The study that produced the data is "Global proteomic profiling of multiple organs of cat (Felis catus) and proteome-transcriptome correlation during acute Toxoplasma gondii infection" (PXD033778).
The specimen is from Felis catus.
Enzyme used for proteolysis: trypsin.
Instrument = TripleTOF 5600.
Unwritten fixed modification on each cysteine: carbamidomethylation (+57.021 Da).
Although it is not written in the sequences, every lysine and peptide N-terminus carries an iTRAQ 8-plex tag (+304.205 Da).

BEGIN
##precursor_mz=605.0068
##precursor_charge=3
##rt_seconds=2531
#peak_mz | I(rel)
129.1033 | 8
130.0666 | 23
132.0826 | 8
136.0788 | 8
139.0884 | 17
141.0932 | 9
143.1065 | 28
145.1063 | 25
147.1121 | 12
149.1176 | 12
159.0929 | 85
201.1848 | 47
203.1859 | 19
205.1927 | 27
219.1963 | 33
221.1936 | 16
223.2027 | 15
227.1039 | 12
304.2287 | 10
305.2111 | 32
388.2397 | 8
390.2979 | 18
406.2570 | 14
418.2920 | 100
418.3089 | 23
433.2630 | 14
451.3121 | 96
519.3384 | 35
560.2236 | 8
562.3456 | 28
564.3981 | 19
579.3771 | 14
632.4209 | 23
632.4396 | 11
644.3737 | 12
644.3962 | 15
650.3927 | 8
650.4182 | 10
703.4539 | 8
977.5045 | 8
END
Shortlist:
1. LPEFADWAQK | 99%
PTMs: only the fixed ones
Formula: C71[13C]14H129N19[15N]2O22
Calculated monoisotopic mass: 1812.0031 Da
Error: -2.5 ppm
Intensity explained: 43%
Bond coverage: 5 of 9
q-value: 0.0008
Fragment annotation: immonium W (159.0929), cleaved tag (305.2111), a1 (390.2979), b1 (418.2920), y1 (451.3121), y2-NH3 (562.3456), y2 (579.3771), b3 (644.3962), y3 (650.4182)